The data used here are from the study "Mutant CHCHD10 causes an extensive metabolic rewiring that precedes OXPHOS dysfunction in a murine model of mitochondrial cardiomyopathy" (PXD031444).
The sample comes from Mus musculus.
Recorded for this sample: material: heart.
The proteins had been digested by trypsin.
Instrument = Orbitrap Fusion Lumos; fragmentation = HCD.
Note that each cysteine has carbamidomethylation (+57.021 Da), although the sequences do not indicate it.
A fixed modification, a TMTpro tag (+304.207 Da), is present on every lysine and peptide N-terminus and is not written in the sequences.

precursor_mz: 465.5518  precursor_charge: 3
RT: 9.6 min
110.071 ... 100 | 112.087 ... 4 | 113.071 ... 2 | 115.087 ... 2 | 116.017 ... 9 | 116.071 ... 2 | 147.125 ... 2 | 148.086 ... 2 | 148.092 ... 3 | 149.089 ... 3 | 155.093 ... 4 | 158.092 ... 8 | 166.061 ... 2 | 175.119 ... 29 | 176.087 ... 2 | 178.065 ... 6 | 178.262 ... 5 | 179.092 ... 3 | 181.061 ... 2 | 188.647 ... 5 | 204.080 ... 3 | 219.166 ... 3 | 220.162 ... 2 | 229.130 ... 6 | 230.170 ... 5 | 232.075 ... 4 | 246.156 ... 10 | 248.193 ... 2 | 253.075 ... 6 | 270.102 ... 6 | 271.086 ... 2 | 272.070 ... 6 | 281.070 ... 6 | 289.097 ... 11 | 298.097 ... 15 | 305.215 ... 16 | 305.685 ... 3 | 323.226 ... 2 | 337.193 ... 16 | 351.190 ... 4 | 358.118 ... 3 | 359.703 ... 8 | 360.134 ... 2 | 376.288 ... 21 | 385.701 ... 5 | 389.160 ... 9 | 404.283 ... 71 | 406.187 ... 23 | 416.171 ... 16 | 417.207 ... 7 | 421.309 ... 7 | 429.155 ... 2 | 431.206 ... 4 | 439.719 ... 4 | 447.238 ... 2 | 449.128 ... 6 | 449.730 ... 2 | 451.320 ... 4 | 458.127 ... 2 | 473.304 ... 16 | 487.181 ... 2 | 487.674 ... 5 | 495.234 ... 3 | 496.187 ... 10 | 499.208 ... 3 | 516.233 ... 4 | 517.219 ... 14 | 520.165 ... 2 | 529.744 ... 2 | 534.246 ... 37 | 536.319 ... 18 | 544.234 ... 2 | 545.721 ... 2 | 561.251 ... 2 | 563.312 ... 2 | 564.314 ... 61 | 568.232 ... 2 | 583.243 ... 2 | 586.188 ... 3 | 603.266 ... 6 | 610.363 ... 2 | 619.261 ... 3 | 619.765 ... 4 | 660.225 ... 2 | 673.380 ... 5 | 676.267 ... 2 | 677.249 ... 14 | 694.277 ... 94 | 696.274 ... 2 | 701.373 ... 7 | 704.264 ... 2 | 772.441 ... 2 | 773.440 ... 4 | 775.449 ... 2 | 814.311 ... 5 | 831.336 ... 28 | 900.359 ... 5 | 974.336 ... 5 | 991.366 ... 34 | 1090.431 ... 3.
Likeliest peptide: VCHCQCAR
Chance of being right: 99%
Next best: none
Theoretical neutral mass: 1393.6338 Da | Bonds covered: 7 of 7 | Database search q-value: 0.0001 | Protein match: Resistin (Retn, Q99P87) | Protein positions: 92-99
Marked peaks:
110.07 Imm-H
112.09 Imm-R-NH3
158.09 y1-NH3
175.12 y1
204.08 int. CA-CO
229.13 y2-NH3
232.08 int. CA
246.16 y2
270.10 int. CH-CO
289.10 int. CQ
298.10 int. CH
305.22 cleaved tag
351.19 b3(2+)
360.13 int. QCA
376.29 a1
389.16 y3-NH3
404.28 b1
406.19 y3
416.17 y6(2+)
431.21 b4(2+)
449.13 int. CQC
458.13 int. CHC
487.67 y7-NH3(2+)
495.23 b5(2+)
496.19 y7(2+)
516.23 y4-H2O
517.22 y4-NH3
520.17 int. CQCA
534.25 y4
536.32 a2
564.31 b2
586.19 int. CHCQ
673.38 a3
677.25 y5-NH3
694.28 y5
701.37 b3
814.31 y6-NH3
831.34 y6
974.34 y7-NH3
991.37 y7